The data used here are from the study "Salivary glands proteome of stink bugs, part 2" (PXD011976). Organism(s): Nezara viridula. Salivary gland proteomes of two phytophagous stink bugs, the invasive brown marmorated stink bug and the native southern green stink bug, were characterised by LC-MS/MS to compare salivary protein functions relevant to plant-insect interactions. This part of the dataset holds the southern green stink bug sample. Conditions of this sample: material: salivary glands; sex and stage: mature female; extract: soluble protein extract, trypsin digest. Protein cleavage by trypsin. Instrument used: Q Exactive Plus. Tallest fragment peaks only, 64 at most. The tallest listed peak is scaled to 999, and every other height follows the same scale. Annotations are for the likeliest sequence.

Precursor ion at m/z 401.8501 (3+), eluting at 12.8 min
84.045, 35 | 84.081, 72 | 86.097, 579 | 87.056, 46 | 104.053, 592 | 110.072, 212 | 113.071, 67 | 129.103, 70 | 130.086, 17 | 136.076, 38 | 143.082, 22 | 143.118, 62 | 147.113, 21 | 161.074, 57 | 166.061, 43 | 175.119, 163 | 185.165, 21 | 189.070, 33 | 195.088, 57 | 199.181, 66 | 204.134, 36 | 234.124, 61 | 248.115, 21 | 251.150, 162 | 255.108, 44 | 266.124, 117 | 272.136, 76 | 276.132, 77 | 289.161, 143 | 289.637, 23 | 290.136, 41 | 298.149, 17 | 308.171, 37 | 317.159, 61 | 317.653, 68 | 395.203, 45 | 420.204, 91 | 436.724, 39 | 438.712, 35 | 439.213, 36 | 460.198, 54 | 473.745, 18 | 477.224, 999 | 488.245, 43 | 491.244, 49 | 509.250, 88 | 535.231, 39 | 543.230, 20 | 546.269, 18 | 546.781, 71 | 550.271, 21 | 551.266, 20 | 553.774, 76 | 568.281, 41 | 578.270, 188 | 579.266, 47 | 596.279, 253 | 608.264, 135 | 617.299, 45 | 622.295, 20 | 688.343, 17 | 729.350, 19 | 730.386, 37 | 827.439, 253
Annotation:
  175.119 y1+ +R
  289.161 y2+ +N
  420.204 y3+ +M
  477.224 y4+ +G
  608.264 y5+ +M
  251.150 b2+ +LH
  308.171 b3+ +G
  395.203 b4+ +S
  509.250 b5+ +N
  596.279 b6+ +S
  272.136 y2-NH3+
  460.198 y4-NH3+
  578.270 b6-H2O+
  289.637 b6-H2O++
  568.281 a6+
  161.074 internal MG-CO
  189.070 internal MG
  195.088 internal HG
  86.097 immonium L/I
  87.056 immonium N
  104.053 immonium M
  110.072 immonium H
Proposed sequence: LHGSNSMGMNR, 99%
Chemical formula: C46H78N18O16S2; Theoretical neutral mass: 1202.5285 Da; Error: +0.0 ppm; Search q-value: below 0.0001; From protein: Uncharacterized protein (NEZAVI_LOCUS5994, A0A9P0MLB3); Position in protein: 812-822; Precursor neutral mass: 1202.528 Da; Order not shown by the fragments: L1-H2